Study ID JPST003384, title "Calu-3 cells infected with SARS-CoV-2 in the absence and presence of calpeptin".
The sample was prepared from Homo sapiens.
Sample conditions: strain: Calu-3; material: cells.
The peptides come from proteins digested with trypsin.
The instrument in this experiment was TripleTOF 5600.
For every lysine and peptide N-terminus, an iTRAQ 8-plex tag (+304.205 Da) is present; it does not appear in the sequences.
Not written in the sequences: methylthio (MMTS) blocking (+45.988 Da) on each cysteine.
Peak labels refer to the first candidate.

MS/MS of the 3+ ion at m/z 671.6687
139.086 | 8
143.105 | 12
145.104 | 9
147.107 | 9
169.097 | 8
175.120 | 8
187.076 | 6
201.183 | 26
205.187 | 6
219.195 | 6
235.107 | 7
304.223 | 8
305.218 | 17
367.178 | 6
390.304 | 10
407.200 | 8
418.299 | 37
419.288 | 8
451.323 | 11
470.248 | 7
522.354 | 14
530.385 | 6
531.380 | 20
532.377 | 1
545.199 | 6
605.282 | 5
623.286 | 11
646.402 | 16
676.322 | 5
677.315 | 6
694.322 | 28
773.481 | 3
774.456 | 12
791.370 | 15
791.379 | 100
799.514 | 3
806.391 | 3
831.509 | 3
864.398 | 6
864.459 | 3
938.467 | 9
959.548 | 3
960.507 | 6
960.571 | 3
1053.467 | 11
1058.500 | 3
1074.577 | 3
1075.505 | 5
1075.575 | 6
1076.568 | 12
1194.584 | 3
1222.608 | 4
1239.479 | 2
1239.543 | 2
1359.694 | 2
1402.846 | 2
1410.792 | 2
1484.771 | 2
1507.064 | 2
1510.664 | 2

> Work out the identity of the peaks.
y1 175.120; y3 407.200; y5 623.286; y6 694.322; y7 791.370; y9 1053.467; y11 1239.543; b1 418.299; b2 531.380; b3 646.402; b4 774.456; b7 1075.575; b8 1222.608; y5-H2O 605.282; a1 390.304

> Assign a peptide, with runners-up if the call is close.
ILDQGEDFPASEMTR
P(correct): 0.99

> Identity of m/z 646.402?
At m/z 646.402 the ion is b3, which denotes the first 3 residues (ILD), charge 1+.

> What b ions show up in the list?
b1, b2, b3, b4, b7 and b8.